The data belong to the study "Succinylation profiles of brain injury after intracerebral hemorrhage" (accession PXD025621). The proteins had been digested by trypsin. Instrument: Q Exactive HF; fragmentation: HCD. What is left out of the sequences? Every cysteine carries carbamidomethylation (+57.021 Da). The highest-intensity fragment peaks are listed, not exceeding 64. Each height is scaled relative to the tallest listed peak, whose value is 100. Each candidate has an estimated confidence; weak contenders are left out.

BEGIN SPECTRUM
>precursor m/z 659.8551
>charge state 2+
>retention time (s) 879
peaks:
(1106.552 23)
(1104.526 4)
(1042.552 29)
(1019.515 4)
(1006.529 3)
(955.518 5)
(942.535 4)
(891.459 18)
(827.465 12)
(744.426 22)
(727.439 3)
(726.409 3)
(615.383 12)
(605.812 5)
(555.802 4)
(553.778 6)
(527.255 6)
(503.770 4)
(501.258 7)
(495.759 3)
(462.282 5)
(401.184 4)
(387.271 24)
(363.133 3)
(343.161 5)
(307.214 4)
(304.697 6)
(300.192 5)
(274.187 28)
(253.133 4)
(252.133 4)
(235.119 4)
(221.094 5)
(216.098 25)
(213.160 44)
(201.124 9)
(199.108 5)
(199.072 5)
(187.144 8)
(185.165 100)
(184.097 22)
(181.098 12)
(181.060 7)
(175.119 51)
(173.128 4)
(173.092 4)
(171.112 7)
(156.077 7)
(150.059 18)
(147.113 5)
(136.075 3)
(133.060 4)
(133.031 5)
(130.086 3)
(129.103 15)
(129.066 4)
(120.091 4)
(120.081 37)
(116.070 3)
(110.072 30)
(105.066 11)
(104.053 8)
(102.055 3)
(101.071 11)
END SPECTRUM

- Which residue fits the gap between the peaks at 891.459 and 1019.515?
  That is a gap of 128.056, so it matches glutamine (Q) (residue mass 128.059).

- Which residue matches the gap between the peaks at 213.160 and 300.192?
  Gap: 87.032 | Match: serine (S) | Residue mass: 87.032

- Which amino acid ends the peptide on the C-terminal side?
  Arginine, R.

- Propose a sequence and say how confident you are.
  VLSQM[Oxidation]EK[Succinyl]IVR (prob. 99%)

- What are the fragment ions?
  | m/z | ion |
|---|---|
| 101.07 | immonium Q |
| 102.06 | immonium E |
| 104.05 | immonium M |
| 173.13 | internal-LS-28 |
| 175.12 | y1 |
| 185.17 | a2 |
| 201.12 | internal-LS |
| 213.16 | b2 |
| 216.10 | internal-SQ |
| 274.19 | y2 |
| 300.19 | b3 |
| 363.13 | internal-SQM[Oxidation] |
| 387.27 | y3 |
| 501.26 | y7-18(2+) |
| 553.78 | y8(2+) |
| 615.38 | y4 |
| 726.41 | y5-18 |
| 744.43 | y5 |
| 827.47 | y6-64 |
| 891.46 | y6 |
| 955.52 | y7-64 |
| 1019.52 | y7 |
| 1042.55 | y8-64 |
| 1106.55 | y8 |

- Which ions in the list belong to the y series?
  y1, y2, y3, y4, y5, y6, y7 and y8.